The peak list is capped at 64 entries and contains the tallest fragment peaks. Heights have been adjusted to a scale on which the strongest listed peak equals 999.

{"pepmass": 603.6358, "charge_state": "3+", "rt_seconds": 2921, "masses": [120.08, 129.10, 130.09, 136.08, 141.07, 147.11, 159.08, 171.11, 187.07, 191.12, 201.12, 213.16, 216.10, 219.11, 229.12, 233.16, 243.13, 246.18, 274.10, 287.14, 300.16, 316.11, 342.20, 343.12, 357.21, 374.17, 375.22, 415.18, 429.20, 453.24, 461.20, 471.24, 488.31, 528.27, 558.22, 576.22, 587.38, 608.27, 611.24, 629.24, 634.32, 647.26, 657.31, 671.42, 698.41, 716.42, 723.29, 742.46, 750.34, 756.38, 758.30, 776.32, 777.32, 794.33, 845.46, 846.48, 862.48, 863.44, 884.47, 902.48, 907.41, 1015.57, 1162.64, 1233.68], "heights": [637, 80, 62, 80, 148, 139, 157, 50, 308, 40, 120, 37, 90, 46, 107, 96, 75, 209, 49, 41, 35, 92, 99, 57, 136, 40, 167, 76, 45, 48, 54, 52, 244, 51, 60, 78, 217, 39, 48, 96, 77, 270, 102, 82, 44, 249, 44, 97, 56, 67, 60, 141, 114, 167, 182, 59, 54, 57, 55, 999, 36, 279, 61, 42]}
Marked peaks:
902.48 → y8
120.08 → Imm-F
187.07 → b2
1015.57 → y9
647.26 → b7
716.42 → y6
488.31 → y4
587.38 → y5
246.18 → y2
845.46 → y7
794.33 → b8
375.22 → y3
159.08 → a2
776.32 → b8-H2O
147.11 → y1
357.21 → y3-H2O
201.12 → internal EV-CO
229.12 → internal EV
342.20 → internal EVL
316.11 → internal GEE
216.10 → internal SQ
129.10 → y1-H2O
576.22 → b6
415.18 → internal GEEV
243.13 → internal LE
130.09 → y1-NH3
1162.64 → y10
558.22 → b6-H2O
343.12 → b4-H2O
884.47 → y8-H2O
471.24 → internal EEVL
171.11 → internal IG
274.10 → b3
219.11 → internal AF
429.20 → internal IGEE
698.41 → y6-H2O
1233.68 → y11
287.14 → internal SQA
191.12 → internal AF-CO
374.17 → internal SSQA
213.16 → internal VL
907.41 → b9
300.16 → internal IGE
Hits:
1. ADSSSQAFIGEEVLEVK [firm]
Calculated mass: 1807.8840 Da | Precursor error: +0.9 ppm | Explained intensity: 80% | Cleavages seen: 13 of 16 | Source protein: Cyclic AMP-dependent transcription factor ATF-6 beta (ATF6B, Q99941) | Precursor neutral mass: 1807.886 Da

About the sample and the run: Sample: Homo sapiens. Spectra were acquired by HCD fragmentation.